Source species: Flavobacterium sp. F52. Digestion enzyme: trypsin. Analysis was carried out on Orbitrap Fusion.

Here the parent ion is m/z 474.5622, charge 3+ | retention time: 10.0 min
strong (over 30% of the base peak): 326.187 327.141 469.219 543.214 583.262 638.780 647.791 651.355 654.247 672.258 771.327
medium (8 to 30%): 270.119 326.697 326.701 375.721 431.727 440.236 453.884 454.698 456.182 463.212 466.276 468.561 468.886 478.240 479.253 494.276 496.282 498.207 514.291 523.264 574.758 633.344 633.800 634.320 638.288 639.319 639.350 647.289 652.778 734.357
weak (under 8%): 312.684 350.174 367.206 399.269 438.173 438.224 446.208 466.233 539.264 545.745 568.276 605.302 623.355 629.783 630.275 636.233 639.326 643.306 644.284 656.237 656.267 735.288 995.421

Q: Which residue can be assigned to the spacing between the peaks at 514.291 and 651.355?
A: With a residue mass of 137.059, histidine (H) matches the gap of 137.064.

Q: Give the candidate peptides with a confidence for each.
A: KQGISHVESEGGGH (confidence 0.99)

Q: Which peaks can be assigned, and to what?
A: 270.12 = y3, 326.19 = b6++, 327.14 = y4, 367.21 = b7-NH3++, 375.72 = b7++, 431.73 = b8-NH3++, 438.17 = y5-H2O, 440.24 = b8++, 454.70 = y9++, 456.18 = y5, 468.56 = prec-H2O+++, 468.89 = prec-NH3+++, 496.28 = b5-H2O, 498.21 = y10++, 514.29 = b5, 539.26 = b10-H2O++, 543.21 = y6, 545.75 = y11-H2O++, 568.28 = b11-NH3++, 583.26 = y12++, 605.30 = b12++, 633.34 = b6-H2O, 633.80 = b13++, 634.32 = b6-NH3, 638.29 = y13-H2O++, 638.78 = y13-NH3++, 647.29 = y13++, 651.36 = b6, 654.25 = y7-H2O, 672.26 = y7, 771.33 = y8, 995.42 = y10

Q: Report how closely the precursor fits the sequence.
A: Since the calculated m/z is 474.5638, the error works out to -3.3 ppm.

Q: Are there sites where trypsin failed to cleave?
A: 1: after K1.

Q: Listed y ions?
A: y3, y4, y5, y6, y7, y8, y9, y10, y12 and y13.